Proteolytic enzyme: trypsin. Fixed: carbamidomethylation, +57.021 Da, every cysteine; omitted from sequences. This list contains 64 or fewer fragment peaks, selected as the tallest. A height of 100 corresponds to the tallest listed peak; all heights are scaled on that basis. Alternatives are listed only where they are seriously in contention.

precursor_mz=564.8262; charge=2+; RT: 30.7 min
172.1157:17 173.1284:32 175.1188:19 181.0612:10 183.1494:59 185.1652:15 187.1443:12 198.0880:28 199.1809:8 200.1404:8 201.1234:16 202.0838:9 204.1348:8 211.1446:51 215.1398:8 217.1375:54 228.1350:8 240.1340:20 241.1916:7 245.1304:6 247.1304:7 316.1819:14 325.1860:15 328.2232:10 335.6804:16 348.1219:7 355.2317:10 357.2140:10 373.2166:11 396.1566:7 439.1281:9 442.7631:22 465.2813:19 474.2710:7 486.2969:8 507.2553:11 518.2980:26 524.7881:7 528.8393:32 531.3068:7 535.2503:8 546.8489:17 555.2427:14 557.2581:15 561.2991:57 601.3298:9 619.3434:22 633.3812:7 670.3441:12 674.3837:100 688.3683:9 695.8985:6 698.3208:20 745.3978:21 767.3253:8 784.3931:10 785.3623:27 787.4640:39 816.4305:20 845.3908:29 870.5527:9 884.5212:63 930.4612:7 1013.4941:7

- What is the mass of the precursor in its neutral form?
  1127.638 Da, obtained as 2 × (m/z − 1.00728).

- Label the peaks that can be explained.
  175.1188  y_1
373.2166  y_3
474.2710  y_4
561.2991  y_5
674.3837  y_6
787.4640  y_7
884.5212  y_8
442.7631  y_8(2+)
245.1304  b_2
217.1375  a_2

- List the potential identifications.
  1. MLPLISTPTR, probability 99%